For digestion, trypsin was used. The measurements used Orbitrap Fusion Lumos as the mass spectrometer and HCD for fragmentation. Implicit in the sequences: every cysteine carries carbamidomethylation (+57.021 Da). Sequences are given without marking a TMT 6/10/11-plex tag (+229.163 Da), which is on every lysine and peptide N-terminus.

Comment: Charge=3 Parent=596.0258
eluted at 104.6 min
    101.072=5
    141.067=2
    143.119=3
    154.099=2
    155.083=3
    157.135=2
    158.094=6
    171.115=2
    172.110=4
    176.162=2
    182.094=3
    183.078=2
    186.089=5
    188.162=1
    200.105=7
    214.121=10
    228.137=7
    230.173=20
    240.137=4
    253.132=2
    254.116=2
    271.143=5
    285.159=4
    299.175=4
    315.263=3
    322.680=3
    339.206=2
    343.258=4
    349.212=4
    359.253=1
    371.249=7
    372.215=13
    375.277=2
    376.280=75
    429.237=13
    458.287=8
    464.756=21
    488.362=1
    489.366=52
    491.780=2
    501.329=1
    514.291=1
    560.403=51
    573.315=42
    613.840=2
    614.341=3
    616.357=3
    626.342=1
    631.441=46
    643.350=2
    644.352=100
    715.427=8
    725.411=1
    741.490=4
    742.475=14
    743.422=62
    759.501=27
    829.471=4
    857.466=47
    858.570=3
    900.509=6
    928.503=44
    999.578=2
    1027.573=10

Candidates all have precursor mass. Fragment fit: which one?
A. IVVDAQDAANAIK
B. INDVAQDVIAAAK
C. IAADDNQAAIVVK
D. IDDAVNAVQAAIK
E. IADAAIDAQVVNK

Candidate D. How many b and y ions does each candidate match? 4 for A, 2 for B, 2 for C, 14 for D and 2 for E.

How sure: 99%
Peak labels: 376.280 y1, 489.366 y2, 560.403 y3, 631.441 y4, 759.501 y5, 858.570 y6, 343.258 b1, 458.287 b2, 573.315 b3, 644.352 b4, 743.422 b5, 857.466 b6, 928.503 b7, 1027.573 b8, 359.253 y1-NH3, 742.475 y5-NH3, 626.342 b4-H2O, 725.411 b5-H2O, 315.263 a1, 616.357 a4, 715.427 a5, 829.471 a6, 900.509 a7, 999.578 a8, 143.119 internal AV-CO, 158.094 internal NA-CO, 171.115 internal AV, 172.110 internal QA-CO, 186.089 internal NA, 200.105 internal QA, 214.121 internal VN, 228.137 internal VQ, 271.143 internal QAA, 285.159 internal AVN, 299.175 internal AVQ, 101.072 imm(Q), 230.173 cleaved tag